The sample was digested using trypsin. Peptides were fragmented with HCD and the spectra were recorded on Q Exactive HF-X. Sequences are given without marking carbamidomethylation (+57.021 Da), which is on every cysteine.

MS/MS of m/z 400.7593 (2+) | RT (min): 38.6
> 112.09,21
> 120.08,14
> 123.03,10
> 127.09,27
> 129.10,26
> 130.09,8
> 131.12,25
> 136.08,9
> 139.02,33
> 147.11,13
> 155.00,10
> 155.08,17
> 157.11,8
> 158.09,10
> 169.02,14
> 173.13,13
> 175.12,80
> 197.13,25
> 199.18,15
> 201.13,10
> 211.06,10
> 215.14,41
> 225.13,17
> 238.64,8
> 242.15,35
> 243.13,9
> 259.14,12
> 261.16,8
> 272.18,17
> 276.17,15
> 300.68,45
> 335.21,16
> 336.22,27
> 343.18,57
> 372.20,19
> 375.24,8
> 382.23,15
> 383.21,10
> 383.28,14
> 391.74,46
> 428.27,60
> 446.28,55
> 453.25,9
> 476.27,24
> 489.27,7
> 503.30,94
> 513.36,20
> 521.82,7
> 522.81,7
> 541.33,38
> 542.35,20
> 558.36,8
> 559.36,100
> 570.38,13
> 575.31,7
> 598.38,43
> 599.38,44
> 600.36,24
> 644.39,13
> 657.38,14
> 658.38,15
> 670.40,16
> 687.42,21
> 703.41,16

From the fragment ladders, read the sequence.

The neutral mass is 799.504 Da for the 2+ precursor at m/z 400.7593.

y ladder, starting at 19.018 for water plus a proton, read from the C-terminus:
y1 175.12: +156.10 = R
y2 276.17: +101.05 = T
y3 375.24: +99.07 = V
y4 446.28: +71.04 = A
y5 559.36: +113.08 = L/I
y6 687.42: +128.06 = Q
Last y ion to whole peptide (MH+): 113.09 = L/I

Matched peptide: IQLAVTR. Calculated mass: 799.492 Da. The ladders do not distinguish L from I.

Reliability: near certain
Labelled peaks:
175.12,y1
276.17,y2
375.24,y3
446.28,y4
559.36,y5
687.42,y6
242.15,b2
157.11,y1-H2O
158.09,y1-NH3
259.14,y2-NH3
428.27,y4-H2O
670.40,y6-NH3
335.21,y6-H2O^2
225.13,b2-NH3
112.09,immonium R-NH3